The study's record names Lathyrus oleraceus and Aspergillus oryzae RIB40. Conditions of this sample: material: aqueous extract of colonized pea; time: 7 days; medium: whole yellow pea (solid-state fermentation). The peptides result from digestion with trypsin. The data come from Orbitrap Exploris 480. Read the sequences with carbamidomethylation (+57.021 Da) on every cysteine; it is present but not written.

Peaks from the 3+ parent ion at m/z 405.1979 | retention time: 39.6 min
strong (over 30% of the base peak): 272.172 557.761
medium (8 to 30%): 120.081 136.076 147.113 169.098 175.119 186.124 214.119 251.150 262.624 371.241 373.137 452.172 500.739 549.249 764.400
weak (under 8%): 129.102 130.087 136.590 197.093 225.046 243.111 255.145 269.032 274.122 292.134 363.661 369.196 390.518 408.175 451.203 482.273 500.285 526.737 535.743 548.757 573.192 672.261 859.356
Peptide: VNVDYTEVPR and a sodium ion in place of a proton (+21.982 Da), position not fixed by the fragments 0.90
Source protein: DNA, SC026 (AO090026000357, Q2UF42)
Position in protein: 141-150
Measured neutral mass: 1212.572 Da
Fragment matches:
y9++ 557.761
y2 272.172
y3 371.241
y8++ 500.739
y1 175.119
Imm-Y 136.076
b2 214.119
y3++ 186.124
y9-NH3++ 549.249
y6 764.400
y4 500.285
y2-NH3 255.145
y7++ 451.203
y9-H2O++ 548.757
b2-NH3 197.093
y4-H2O 482.273
y2++ 136.590